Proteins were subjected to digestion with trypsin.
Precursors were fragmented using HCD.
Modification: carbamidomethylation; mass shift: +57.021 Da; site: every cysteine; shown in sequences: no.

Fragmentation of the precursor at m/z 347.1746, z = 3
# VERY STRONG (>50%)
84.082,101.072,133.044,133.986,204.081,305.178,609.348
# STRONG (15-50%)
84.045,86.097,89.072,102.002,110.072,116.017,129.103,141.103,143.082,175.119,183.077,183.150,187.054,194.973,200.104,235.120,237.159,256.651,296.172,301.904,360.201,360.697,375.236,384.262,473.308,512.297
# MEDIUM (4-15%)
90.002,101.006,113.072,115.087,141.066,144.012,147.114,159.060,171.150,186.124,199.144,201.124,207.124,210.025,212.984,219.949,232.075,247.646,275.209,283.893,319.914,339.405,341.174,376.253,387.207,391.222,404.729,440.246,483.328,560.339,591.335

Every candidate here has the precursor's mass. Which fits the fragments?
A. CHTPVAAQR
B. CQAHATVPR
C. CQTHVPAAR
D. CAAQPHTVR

Option D, CAAQPHTVR.

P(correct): 98%
Peaks accounted for: [(84.045, "imm Q-NH3"), (101.072, "imm Q"), (110.072, "imm H"), (133.044, "a1"), (175.119, "y1"), (204.081, "a2"), (232.075, "b2"), (247.646, "y4-H2O^2"), (256.651, "y4^2"), (296.172, "y5-H2O^2"), (305.178, "y5^2"), (341.174, "precursor-H2O^3"), (360.201, "y6-H2O^2"), (360.697, "y6-NH3^2"), (375.236, "y3"), (404.729, "y7^2"), (440.246, "y8^2"), (512.297, "y4"), (591.335, "y5-H2O"), (609.348, "y5")]